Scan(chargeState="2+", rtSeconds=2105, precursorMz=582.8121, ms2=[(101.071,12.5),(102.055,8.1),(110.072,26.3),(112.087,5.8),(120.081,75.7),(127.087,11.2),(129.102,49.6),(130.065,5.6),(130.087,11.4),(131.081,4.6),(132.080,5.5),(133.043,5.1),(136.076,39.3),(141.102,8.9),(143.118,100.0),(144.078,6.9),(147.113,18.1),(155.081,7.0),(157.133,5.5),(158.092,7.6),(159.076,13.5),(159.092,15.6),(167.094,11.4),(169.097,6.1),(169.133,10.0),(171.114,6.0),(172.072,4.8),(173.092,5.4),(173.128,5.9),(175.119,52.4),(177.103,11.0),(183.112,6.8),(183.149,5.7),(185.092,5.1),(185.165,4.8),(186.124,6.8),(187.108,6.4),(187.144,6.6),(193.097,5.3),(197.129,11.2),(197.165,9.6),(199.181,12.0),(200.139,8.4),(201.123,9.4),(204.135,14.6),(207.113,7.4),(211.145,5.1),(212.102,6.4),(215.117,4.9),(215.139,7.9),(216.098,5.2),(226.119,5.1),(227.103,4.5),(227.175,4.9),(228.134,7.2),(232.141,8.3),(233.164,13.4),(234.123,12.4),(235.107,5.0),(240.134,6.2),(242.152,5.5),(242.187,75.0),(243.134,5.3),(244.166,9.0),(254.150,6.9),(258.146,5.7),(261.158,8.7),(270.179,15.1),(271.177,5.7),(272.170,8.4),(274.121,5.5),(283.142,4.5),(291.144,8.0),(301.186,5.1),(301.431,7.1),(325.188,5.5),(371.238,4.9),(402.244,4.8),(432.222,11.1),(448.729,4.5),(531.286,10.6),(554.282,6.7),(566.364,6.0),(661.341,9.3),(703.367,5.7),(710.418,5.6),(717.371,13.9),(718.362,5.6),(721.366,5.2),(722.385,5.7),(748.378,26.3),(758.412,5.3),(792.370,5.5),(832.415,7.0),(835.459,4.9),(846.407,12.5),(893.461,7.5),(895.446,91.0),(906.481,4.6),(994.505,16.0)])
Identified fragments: 175.119 = y1 +R, 402.244 = y4 +AGV, 661.341 = y6 +C(cam)V, 748.378 = y7 +S, 895.446 = y8 +F, 994.505 = y9 +V, 171.114 = b1 +(cam)-L, 270.179 = b2 +V, 158.092 = y1-NH3, 143.118 = a1, 242.187 = a2, 228.134 = internal VAG, 112.087 = immonium R-NH3, 120.081 = immonium F, 133.043 = immonium C(cam)
Top hit: (cam)-LVFSC(cam)VAGVR - 0.85
Molecular formula: C51H85N15O14S
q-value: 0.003
From protein: Sulfurtransferase (TSTD3, F6XRG6)
Residues: 152-161
Protein's organism: Equus caballus

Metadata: The sample was obtained from Equus caballus. Conditions of this sample: material: embryo (conceptus). Cleaved with trypsin. Data were collected with HCD fragmentation on Q Exactive HF.